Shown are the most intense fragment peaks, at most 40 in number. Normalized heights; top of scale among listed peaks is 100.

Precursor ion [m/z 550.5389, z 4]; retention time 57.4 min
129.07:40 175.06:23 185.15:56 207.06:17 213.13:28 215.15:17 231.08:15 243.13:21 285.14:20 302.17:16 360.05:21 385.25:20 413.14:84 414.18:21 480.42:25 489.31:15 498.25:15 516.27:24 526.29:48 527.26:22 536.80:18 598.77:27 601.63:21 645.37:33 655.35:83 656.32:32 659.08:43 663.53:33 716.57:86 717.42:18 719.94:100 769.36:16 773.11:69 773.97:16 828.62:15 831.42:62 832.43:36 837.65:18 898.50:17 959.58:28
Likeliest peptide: RQQLELDDELKSVENQVR (99%)
Modifications: none
Precursor error: -1.2 ppm
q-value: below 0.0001
Protein match: Beclin-1 (Becn1, O88597)
Taxon: Mus musculus
Neutral mass: 2198.126 Da
Annotation: 175.06 is y1+, 516.27 is y4+, 645.37 is y5+, 831.42 is y7+, 959.58 is y8+, 480.42 is y8++, 536.80 is y9++, 601.63 is y10++, 659.08 is y11++, 716.57 is y12++, 773.11 is y13++, 837.65 is y14++, 285.14 is b2+, 413.14 is b3+, 207.06 is b3++, 526.29 is b4+, 655.35 is b5+, 828.62 is y14-H2O++, 129.07 is a1+, 385.25 is a3+ or y3-NH3+, 498.25 is y4-H2O+ or a4+, 769.36 is b13-NH3++ or b13-H2O++, 414.18 is b3+ iso1, 527.26 is b4+ iso1, 656.32 is b5+ iso1, 832.43 is y7+ iso1

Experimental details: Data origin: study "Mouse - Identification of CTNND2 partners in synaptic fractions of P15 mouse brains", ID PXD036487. The sample comes from Mus musculus. The study seeks binding partners of the synaptic protein CTNND2 (delta-catenin) in developing synapses. Synaptic membrane fractions from postnatal day 15 mouse brains were immunoprecipitated with an anti-CTNND2 antibody or control rabbit IgG, and the bound proteins were identified by LC-MS/MS. Experimental condition: strain: Swiss; material: brain synaptic membrane fraction; time: postnatal day 15. Proteolysis: trypsin. How were the spectra acquired? On Orbitrap Fusion, using HCD. Fragment tolerance: 0.5 m/z.